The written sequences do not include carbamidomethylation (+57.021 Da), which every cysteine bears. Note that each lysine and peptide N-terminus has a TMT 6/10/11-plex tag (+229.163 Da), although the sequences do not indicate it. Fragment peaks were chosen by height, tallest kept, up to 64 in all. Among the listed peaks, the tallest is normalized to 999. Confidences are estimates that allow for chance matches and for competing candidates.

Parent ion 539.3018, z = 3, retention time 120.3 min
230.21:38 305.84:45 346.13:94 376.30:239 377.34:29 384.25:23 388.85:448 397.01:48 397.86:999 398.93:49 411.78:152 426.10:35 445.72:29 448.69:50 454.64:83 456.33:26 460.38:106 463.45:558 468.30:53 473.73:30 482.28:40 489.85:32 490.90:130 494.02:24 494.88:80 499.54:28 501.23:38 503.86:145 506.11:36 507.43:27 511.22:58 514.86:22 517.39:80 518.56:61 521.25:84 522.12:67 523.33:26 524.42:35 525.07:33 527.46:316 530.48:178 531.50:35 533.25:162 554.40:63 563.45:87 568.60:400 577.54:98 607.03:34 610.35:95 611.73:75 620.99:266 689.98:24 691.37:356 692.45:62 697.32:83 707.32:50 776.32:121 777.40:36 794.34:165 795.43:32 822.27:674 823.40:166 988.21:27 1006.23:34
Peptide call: YGIQMPSFSK 99%
Intensity explained: 72% | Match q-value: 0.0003 | Protein: Ras GTPase-activating-like protein IQGAP2 (IQGAP2, Q13576) | Protein positions: 189-198 | Protein's organism: Homo sapiens | Neutral mass: 1614.884 Da
Ions assigned: 376.30 (y1+), 377.34 (y1+ iso1), 388.85 (y5-H2O++), 397.86 (y5++), 411.78 (b5++), 460.38 (b6++), 463.45 (y6++ or y2+), 503.86 (b7++), 527.46 (y7++), 533.25 (parent-H2O+++), 563.45 (b3+), 568.60 (b8-H2O++), 577.54 (b8++), 610.35 (y3+), 620.99 (b9++), 691.37 (b4+), 692.45 (b4+ iso1), 697.32 (y4+), 794.34 (y5+), 795.43 (y5+ iso1), 822.27 (b5+), 823.40 (b5+ iso1)

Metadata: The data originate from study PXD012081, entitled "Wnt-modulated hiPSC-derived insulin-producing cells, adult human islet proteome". Sampled organism(s): Homo sapiens. Recorded for this sample: run type: fraction series; material: hiPSC-derived pancreatic endocrine cells and adult pancreatic islets (mixed in TMT pool); extract: basic pH reversed-phase peptide fraction. Digest: trypsin. Instrument = Orbitrap Fusion; fragmentation = CID. Expect fragment mass errors of up to 0.5 m/z.